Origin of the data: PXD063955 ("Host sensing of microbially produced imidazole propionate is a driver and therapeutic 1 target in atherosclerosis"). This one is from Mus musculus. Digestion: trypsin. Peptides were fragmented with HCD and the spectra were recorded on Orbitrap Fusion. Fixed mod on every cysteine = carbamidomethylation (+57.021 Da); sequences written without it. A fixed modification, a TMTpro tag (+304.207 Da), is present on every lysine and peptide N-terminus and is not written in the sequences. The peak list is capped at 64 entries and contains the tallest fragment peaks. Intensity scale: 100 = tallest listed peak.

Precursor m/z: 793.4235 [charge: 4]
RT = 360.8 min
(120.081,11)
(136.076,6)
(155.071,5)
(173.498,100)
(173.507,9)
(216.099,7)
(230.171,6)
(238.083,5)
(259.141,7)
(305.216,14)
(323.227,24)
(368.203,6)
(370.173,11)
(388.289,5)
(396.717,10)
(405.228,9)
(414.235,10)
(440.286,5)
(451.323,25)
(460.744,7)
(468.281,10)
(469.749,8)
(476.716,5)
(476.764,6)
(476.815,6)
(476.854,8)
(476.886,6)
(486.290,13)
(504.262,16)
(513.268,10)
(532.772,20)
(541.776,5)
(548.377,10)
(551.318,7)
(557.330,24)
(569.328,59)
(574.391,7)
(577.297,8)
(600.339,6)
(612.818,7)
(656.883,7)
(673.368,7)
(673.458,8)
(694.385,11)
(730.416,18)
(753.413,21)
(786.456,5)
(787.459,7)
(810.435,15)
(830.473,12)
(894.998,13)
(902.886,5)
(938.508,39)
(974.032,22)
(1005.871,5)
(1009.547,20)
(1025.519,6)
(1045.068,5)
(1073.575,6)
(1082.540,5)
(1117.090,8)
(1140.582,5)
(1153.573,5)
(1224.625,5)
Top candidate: IQHMHMAATLIEAM(ox)FKM(ox)RQSR
P(correct): 60%
Peak identities:
y10++: 810.435
y13++: 974.032
y14++: 1009.547
y14+++: 673.368
y15++: 1045.068
b6: 1082.540
b6++: 541.776
b7: 1153.573
b7++: 577.297
b8: 1224.625
b8++: 612.818
b6-H2O++: 532.772
imm F: 120.081
intact tag: 305.216